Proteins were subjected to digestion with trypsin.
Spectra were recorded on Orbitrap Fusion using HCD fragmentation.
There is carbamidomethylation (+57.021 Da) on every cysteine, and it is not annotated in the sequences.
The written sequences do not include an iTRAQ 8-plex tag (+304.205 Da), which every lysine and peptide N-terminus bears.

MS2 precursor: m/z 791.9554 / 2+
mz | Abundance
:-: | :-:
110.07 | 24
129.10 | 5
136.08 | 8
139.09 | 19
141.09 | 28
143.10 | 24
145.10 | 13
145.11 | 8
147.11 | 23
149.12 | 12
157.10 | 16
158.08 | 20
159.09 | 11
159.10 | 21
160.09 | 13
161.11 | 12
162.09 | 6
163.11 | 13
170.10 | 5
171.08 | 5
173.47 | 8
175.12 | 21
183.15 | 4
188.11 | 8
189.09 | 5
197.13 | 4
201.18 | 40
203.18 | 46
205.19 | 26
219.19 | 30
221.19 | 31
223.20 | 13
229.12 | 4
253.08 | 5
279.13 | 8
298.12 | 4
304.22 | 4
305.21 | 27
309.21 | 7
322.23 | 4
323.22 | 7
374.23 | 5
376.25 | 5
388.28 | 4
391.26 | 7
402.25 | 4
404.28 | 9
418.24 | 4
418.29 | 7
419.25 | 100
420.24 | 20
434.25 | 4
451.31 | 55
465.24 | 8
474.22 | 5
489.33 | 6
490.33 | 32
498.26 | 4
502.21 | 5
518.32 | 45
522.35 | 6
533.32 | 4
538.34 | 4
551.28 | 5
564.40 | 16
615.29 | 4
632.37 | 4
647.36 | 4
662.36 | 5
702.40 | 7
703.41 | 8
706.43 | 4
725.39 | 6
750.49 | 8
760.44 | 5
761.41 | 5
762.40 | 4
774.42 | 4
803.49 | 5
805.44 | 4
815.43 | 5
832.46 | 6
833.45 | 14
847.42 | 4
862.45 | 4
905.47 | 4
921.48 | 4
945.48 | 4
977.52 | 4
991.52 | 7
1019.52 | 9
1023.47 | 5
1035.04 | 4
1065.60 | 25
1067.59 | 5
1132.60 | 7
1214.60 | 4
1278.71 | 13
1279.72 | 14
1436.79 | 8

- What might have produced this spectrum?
  * NVPSMWLK: 99%

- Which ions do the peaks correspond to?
  159.09 Imm-W
391.26 a1
419.25 b1
451.31 y1
490.33 a2
502.21 internal-PSMW
518.32 b2
564.40 y2
615.29 internal-PSMWL
702.40 b4
750.49 y3
815.43 b5-H2O
833.45 b5
991.52 a6
1019.52 b6
1065.60 y6
1132.60 b7

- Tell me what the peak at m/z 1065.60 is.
  The peak at m/z 1065.60 is the ion y6, which here means the last 6 residues (PSMWLK), charge 1+.

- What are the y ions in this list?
  y1, y2, y3 and y6.

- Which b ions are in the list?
  b1, b2, b4, b5, b6 and b7.